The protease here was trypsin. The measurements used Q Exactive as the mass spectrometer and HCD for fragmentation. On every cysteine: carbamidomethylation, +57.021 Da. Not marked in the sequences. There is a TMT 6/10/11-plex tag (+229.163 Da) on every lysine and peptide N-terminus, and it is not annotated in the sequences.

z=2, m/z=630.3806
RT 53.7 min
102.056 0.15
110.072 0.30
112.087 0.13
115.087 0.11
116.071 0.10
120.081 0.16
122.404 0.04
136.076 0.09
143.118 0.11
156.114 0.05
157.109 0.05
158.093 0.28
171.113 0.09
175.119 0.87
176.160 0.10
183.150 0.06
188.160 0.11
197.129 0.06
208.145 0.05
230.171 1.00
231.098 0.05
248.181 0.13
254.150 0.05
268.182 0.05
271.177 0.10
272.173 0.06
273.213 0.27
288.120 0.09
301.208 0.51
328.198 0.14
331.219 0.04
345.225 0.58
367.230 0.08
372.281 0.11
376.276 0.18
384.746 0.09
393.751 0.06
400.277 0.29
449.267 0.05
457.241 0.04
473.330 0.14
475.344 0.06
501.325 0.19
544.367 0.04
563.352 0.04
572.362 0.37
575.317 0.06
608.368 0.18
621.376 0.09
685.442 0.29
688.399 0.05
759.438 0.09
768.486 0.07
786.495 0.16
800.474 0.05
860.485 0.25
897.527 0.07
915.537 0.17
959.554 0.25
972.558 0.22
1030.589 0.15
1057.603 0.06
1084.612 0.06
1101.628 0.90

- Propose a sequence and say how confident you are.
  AVTALTEGLR, 0.95

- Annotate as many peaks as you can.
  175.119 -> y1 +R | 345.225 -> y3 +GL | 575.317 -> y5 +TE | 688.399 -> y6 +L | 759.438 -> y7 +A | 860.485 -> y8 +T | 959.554 -> y9 +V | 301.208 -> b1 +A | 400.277 -> b2 +V | 501.325 -> b3 +T | 572.362 -> b4 +A | 685.442 -> b5 +L | 786.495 -> b6 +T | 915.537 -> b7 +E | 972.558 -> b8 +G | 157.109 -> y1-18 | 158.093 -> y1-17 | 271.177 -> y2-17 | 328.198 -> y3-17 | 457.241 -> y4-17 | 768.486 -> b6-18 | 897.527 -> b7-18 | 273.213 -> a1 | 372.281 -> a2 | 473.330 -> a3 | 544.367 -> a4 | 621.376 -> parent-18^2 | 143.118 -> internal GL-28 | 171.113 -> internal GL | 231.098 -> internal TE | 288.120 -> internal TEG | 102.056 -> imm E | 112.087 -> imm R-17 | 230.171 -> cleaved tag

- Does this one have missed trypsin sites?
  None.

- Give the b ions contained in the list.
  b1, b2, b3, b4, b5, b6, b7 and b8.